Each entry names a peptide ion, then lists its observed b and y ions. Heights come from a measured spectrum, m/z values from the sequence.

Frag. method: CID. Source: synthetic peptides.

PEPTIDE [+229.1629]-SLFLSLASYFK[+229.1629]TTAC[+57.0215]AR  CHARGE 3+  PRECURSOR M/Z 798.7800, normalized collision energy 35
317.202:6 b1
340.163:1 y6²⁺
406.187:3 y3
430.286:7 b2
477.224:4 y4
518.792:4 y7²⁺
577.355:13 b3
578.271:9 y5
592.326:8 y8²⁺
673.858:8 y9²⁺
679.319:14 y6
690.439:16 b4
717.374:16 y10²⁺
752.893:23 y11²⁺
777.471:100 b5
809.435:6 y12²⁺
852.951:13 y13²⁺
858.510:16 b11²⁺
890.555:10 b6
909.034:16 b12²⁺
959.558:6 b13²⁺
961.592:12 b7
983.027:11 y15²⁺
995.077:11 b14²⁺
1036.577:6 y7
1039.569:18 y16²⁺
1048.624:7 b8
1075.092:12 b15²⁺
1110.611:19 b16²⁺
1183.646:4 y8
1211.687:2 b9
1346.709:3 y9
1433.741:5 y10
1504.778:3 y11

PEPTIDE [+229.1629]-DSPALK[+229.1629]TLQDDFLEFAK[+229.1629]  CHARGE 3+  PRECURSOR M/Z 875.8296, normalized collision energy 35
345.197:12 b1
376.276:10 y1
432.229:7 b2
447.313:9 y2
535.834:12 b6²⁺
586.358:12 b7²⁺
594.381:22 y3
600.319:4 b4
642.900:14 b8²⁺
706.929:13 b9²⁺
713.403:6 b5
723.424:19 y4
764.443:68 b10²⁺
821.956:100 b11²⁺
836.508:13 y5
895.490:23 b12²⁺
952.032:24 b13²⁺
957.043:6 y12²⁺
983.576:34 y6
1013.585:4 y13²⁺
1016.554:38 b14²⁺
1049.103:1 y14²⁺
1070.661:2 b6
1090.088:9 b15²⁺
1097.630:19 y15²⁺
1098.603:30 y7
1125.607:12 b16²⁺
1141.146:31 y16²⁺
1213.630:10 y8
1284.793:1 b8
1341.689:6 y9
1454.773:3 y10
1527.878:1 b10
1555.821:3 y11
1642.905:1 b11

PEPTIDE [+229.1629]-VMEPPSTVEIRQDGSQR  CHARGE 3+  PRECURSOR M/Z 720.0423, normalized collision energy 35
303.178:1 y2
329.239:10 b1
345.662:4 y6²⁺
447.231:52 y4
460.279:10 b2
480.254:34 y8²⁺
544.776:2 y9²⁺
562.258:7 y5
589.322:45 b3
594.310:2 y10²⁺
644.834:2 y11²⁺
686.374:14 b4
688.350:40 y12²⁺
690.317:17 y6
734.905:4 b11²⁺
736.876:2 y13²⁺
783.427:3 b5
785.403:84 y14²⁺
798.935:4 b12²⁺
846.418:2 y7
849.924:5 y15²⁺
856.448:100 b13²⁺
870.459:4 b6
884.959:6 b14²⁺
915.444:34 y16²⁺
928.475:6 b15²⁺
959.502:2 y8
971.507:5 b7
992.504:25 b16²⁺
1070.575:2 b8
1199.618:13 b9
1312.702:1 b10

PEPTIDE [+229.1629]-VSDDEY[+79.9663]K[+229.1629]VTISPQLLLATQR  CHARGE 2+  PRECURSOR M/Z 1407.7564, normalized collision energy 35
475.262:2 y4
531.298:11 b3
588.346:6 y5
646.325:16 b4
670.898:1 y12²⁺
701.430:4 y6
720.433:2 y13²⁺
775.367:6 b5
814.515:4 y7
844.931:6 b10²⁺
888.447:5 b11²⁺
936.973:7 b12²⁺
942.573:8 y8
1001.003:6 b13²⁺
1018.397:9 b6
1020.576:5 y15²⁺
1039.626:43 y9
1057.545:6 b14²⁺
1085.098:20 y16²⁺
1114.087:7 b15²⁺
1126.658:66 y10
1142.611:45 y17²⁺
1170.629:11 b16²⁺
1200.125:8 y18²⁺
1206.147:16 b17²⁺
1239.742:14 y11
1243.641:29 y19²⁺
1256.671:9 b18²⁺
1320.701:19 b19²⁺
1340.790:62 y12
1375.655:100 b7
1439.858:13 y13
1474.723:14 b8
1575.771:3 b9
1688.855:15 b10
1775.887:5 b11
1797.116:4 y14
1872.940:1 b12

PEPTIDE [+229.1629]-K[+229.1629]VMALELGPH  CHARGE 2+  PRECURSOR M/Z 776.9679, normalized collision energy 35
253.130:13 y2
310.151:14 y3
423.235:26 y4
483.758:1 y9²⁺
501.333:7 b5²⁺
552.278:15 y5
565.854:68 b6²⁺
587.428:15 b1
622.396:41 b7²⁺
650.907:100 b8²⁺
665.362:6 y6
686.497:12 b2
699.433:31 b9²⁺
736.399:6 y7
817.537:11 b3
867.439:5 y8
888.574:18 b4
966.508:8 y9
1001.658:22 b5
1130.701:80 b6
1243.785:51 b7
1300.806:66 b8
1397.859:12 b9

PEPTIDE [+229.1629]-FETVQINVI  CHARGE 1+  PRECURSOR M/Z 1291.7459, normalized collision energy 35
506.281:8 b2
607.329:13 b3
706.397:24 b4
834.456:62 b5
947.540:59 b6
1061.583:57 b7
1160.651:100 b8

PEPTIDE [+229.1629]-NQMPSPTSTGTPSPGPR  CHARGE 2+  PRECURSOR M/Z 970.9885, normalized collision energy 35
344.213:12 b1
426.246:4 y4
472.272:43 b2
603.312:39 b3
610.331:10 y6
700.365:2 b4
711.378:2 y7
768.400:7 y8
787.397:12 b5
869.448:4 y9
956.480:12 y10
985.497:2 b7
1057.527:2 y11
1072.529:3 b8
1154.580:16 y12
1173.577:3 b9
1230.599:2 b10
1241.612:6 y13
1331.646:10 b11
1338.665:100 y14
1469.705:14 y15
1515.731:4 b13
1597.764:4 y16
1766.858:1 b16

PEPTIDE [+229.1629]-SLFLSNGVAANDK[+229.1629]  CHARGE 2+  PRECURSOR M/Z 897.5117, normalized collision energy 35
317.202:13 b1
376.276:83 y1
430.286:21 b2
491.303:10 y2
577.355:47 b3
605.346:18 y3
676.383:25 y4
690.439:45 b4
739.414:3 y12²⁺
747.420:100 y5
777.471:20 b5
846.488:36 y6
891.514:2 b6
903.510:11 y7
948.535:42 b7
1017.553:26 y8
1047.604:43 b8
1104.585:50 y9
1118.641:23 b9
1189.678:14 b10
1217.669:34 y10
1303.721:7 b11
1364.737:21 y11
1418.748:74 b12
1477.821:9 y12